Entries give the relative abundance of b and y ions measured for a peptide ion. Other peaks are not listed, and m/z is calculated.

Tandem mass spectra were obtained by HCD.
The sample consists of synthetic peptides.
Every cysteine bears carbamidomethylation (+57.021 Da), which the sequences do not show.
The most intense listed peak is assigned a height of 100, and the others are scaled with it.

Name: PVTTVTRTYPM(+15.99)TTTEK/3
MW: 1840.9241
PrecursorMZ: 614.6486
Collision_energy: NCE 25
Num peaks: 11
147.113 1 y1+
197.128 15 b2+
298.176 3 b3+
412.197 2 y7++
428.748 1 b8++
510.280 2 b9++
672.827 6 y11++
722.361 5 y12++
772.885 13 y13++
823.409 100 y14++
872.943 16 y15++

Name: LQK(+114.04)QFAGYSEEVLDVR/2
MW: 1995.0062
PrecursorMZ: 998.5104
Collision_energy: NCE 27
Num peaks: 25
175.119 18 y1+
242.150 17 b2+
274.187 80 y2+
389.214 22 y3+
484.288 49 b3+
502.298 23 y4+
601.367 16 y5+
612.346 21 b4+
730.409 11 y6+
759.415 21 b5+
830.452 26 b6+
859.452 11 y7+
877.939 58 y14++
887.473 9 b7+
941.968 24 y15++
946.484 53 y8+
1050.537 20 b8+
1109.547 25 y9+
1166.569 93 y10+
1237.606 100 y11+
1384.674 79 y12+
1494.722 8 b12+
1512.733 37 y13+
1722.833 8 b14+
1754.871 8 y14+

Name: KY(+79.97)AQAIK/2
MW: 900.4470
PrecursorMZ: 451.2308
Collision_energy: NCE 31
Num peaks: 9
147.113 100 y1+
260.197 18 y2+
286.117 8 b4++
331.234 8 y3+
530.330 8 y5+
571.228 34 b4+
642.265 88 b5+
755.349 26 b6+
773.359 34 y6+

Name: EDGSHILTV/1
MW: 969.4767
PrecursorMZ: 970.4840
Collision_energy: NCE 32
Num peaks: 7
219.134 3 y2+
526.189 100 b5+
582.361 5 y5+
639.273 98 b6+
726.414 3 y7+
752.357 39 b7+
853.405 12 b8+

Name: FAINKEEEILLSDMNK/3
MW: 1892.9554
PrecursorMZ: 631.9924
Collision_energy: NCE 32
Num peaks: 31
131.081 1 y2++
147.113 24 y1+
219.113 35 b2+
261.156 28 y2+
332.197 7 b3+
352.192 2 b6++
354.173 5 y6++
392.196 22 y3+
416.714 3 b7++
446.240 4 b4+
481.235 16 b8++
507.223 17 y4+
537.777 7 b9++
574.335 4 b5+
594.255 100 y5+
703.377 28 b6+
707.339 91 y6+
724.869 5 y12++
781.890 7 y13++
820.423 52 y7+
832.420 10 b7+
838.432 11 y14++
873.951 4 y15++
874.432 7 b15++
933.507 15 y8+
961.463 60 b8+
1062.550 5 y9+
1074.547 35 b9+
1187.631 6 b10+
1191.593 4 y10+
1320.635 7 y11+

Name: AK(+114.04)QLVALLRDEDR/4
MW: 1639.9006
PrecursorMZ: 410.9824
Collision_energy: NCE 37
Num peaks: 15
175.119 46 y1+
290.146 23 y2+
314.182 17 b2+
345.662 3 y5++
402.204 14 y6++
419.188 17 y3+
442.241 35 b3+
443.249 9 y11+++
458.746 22 y7++
494.265 100 y8++
534.215 13 y4+
543.799 37 y9++
555.325 11 b4+
600.341 12 y10++
664.370 6 y11++

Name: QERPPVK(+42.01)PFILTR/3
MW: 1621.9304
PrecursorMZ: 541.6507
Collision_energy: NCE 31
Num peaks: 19
175.119 4 y1+
256.135 1 b4++
276.167 1 y2+
304.661 1 b5++
373.732 18 y6++
389.251 8 y3+
414.210 3 b3+
439.248 7 b7++
458.784 5 y7++
487.775 1 b8++
502.335 15 y4+
605.371 2 y10++
649.403 14 y5+
683.422 7 y11++
707.383 44 b6+
746.456 100 y6+
747.943 6 y12++
877.489 11 b7+
916.561 6 y7+

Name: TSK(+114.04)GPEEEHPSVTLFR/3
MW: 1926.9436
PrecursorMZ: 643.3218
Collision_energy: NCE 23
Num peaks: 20
189.087 5 b2+
410.240 9 y7++
431.225 21 b3+
478.769 3 y8++
488.246 5 b4+
543.291 6 y9++
555.247 12 b9++
607.812 4 y10++
672.333 1 y11++
714.342 1 b6+
720.859 24 y12++
722.420 2 y6+
749.370 100 y13++
819.472 18 y7+
843.384 3 b7+
870.439 21 y14++
913.955 2 y15++
956.531 1 y8+
972.427 2 b8+
1109.486 4 b9+

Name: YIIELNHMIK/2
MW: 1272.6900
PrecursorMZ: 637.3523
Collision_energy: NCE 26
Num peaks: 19
147.113 15 y1+
260.197 3 y2+
277.155 56 b2+
378.215 2 y6++
390.239 9 b3+
391.237 8 y3+
499.279 66 y8++
519.281 4 b4+
528.296 10 y4+
555.821 14 y9++
632.365 3 b5+
642.339 14 y5+
755.423 21 y6+
883.467 4 b7+
884.466 50 y7+
997.550 100 y8+
1014.508 8 b8+
1110.634 4 y9+
1127.592 11 b9+

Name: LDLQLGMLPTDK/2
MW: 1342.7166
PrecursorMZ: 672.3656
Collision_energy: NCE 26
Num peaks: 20
147.113 3 y1+
229.118 19 b2+
262.140 4 y2+
342.202 16 b3+
363.187 3 y3+
460.240 65 y4+
470.261 34 b4+
501.768 6 y9++
558.310 15 y10++
573.324 18 y5+
583.345 18 b5+
640.366 4 b6+
704.365 11 y6+
761.386 100 y7+
771.407 9 b7+
874.470 68 y8+
884.491 8 b8+
1002.529 19 y9+
1115.613 9 y10+
1230.640 7 y11+

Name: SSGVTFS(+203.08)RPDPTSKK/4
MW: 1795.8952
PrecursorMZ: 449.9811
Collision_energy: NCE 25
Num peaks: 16
147.113 21 y1+
175.071 93 b2+
232.093 46 b3+
258.145 4 y7+++
275.208 4 y2+
280.674 4 y5++
331.161 32 b4+
386.714 2 y7++
432.209 10 b5+
464.764 3 y8++
560.340 100 y5+
579.277 3 b6+
609.820 4 y9++
683.354 11 y10++
733.878 22 y11++
772.420 8 y7+